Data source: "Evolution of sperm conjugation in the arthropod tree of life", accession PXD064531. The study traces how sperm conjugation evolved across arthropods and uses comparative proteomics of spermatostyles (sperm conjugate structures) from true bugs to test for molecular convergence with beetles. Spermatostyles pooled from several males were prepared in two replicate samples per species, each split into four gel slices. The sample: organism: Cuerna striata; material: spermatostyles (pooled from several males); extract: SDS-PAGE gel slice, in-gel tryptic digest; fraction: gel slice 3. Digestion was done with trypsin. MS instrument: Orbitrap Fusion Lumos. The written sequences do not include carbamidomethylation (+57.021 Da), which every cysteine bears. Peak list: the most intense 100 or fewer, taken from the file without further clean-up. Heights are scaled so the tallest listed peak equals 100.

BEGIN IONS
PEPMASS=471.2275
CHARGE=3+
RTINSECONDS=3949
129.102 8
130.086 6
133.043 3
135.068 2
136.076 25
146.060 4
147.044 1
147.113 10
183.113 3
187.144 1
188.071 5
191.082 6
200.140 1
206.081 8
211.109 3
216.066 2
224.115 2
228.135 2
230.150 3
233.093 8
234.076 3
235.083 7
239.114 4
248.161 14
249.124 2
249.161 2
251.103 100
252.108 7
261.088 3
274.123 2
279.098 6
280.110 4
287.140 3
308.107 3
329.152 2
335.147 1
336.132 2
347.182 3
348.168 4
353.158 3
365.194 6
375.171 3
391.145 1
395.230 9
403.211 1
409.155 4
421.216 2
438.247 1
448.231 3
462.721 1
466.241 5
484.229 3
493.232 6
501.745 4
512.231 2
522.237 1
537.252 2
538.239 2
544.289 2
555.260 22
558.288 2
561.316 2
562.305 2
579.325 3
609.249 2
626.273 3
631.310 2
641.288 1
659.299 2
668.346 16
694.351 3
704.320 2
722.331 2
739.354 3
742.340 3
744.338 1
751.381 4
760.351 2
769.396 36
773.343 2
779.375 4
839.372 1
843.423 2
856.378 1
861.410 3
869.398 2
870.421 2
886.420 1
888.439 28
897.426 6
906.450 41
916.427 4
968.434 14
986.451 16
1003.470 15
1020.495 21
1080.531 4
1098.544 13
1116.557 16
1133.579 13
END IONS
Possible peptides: {"DYLNHTICFTK": 0.99}
PTMs: only the fixed ones; Elemental formula: C63H94N16O19S; Precursor mass error: +0.3 ppm; Bonds covered: 9 of 10; From protein: Cytosol aminopeptidase (g.25466, A0A1B6F785); Location: 68-78; Neutral mass: 1410.661 Da
Assigned peaks: 147.11 (y1 +K) | 248.16 (y2 +T) | 395.23 (y3 +F) | 555.26 (y4 +C) | 668.35 (y5 +I) | 769.40 (y6 +T) | 906.45 (y7 +H) | 1020.50 (y8 +N) | 1133.58 (y9 +L) | 279.10 (b2 +DY) | 744.34 (b6) | 129.10 (y1-18) | 130.09 (y1-17) | 230.15 (y2-18) | 537.25 (y4-18) | 538.24 (y4-17) | 751.38 (y6-18) | 888.44 (y7-18) | 1003.47 (y8-17) | 501.75 (y8-18^2) | 1116.56 (y9-17) | 558.29 (y9-18^2) | 261.09 (b2-18) | 251.10 (a2) | 200.14 (internal LN-28) | 224.12 (internal NH-28) | 228.14 (internal LN) | 239.11 (internal HT) | 249.12 (internal FT) | 252.11 (internal NH) | 274.12 (internal IC) | 280.11 (internal CF-28) | 308.11 (internal CF) | 335.15 (internal NHT-18) | 353.16 (internal NHT) | 365.19 (internal LNH) | 375.17 (internal TIC) | 391.15 (internal CFT-18) | 409.16 (internal CFT) | 466.24 (internal LNHT) | 512.23 (internal HTIC) | 522.24 (internal TICF) | 133.04 (Imm-C(cam)) | 136.08 (Imm-Y)